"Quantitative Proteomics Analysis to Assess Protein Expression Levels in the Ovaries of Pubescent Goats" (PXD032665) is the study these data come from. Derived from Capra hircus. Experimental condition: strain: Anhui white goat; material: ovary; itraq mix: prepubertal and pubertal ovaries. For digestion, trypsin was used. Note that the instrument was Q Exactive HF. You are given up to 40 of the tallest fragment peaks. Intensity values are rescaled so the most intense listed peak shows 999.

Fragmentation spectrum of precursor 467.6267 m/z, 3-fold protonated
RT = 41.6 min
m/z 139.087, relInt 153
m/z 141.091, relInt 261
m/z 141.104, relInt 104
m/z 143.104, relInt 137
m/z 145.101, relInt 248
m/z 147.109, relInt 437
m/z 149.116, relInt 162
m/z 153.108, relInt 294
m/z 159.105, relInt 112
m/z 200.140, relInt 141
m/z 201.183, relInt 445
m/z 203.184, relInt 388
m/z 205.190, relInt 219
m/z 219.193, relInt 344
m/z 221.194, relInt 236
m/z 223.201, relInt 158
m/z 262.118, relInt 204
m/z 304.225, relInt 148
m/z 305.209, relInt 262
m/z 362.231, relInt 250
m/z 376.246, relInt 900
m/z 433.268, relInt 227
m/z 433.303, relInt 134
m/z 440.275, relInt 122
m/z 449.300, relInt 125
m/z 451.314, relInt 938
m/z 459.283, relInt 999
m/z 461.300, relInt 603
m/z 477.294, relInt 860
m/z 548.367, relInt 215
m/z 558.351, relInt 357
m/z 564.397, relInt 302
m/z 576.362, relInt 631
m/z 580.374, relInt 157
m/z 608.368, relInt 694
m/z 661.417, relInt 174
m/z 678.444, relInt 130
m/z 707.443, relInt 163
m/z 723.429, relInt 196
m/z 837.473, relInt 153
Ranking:
1. [iTRAQ8plex]-ATVFNLK[iTRAQ8plex] - confident
Modified residues: an iTRAQ 8-plex tag on the N-terminus and an iTRAQ 8-plex tag on K7
Chemical formula: C51[13C]14H109N15[15N]2O16
Share of listed intensity explained: 51%
Protein: Eukaryotic translation initiation factor 2A (EIF2A, A0A452FUY7)
Taxon: Capra hircus
Neutral mass: 1399.858 Da
Peak assignments:
451.314 → y1
564.397 → y2
678.444 → y3
376.246 → b1
477.294 → b2
576.362 → b3
723.429 → b4
837.473 → b5
433.303 → y1-H2O
661.417 → y3-NH3
459.283 → b2-H2O
558.351 → b3-H2O
449.300 → a2
548.367 → a3
262.118 → int(FN)
305.209 → tag ion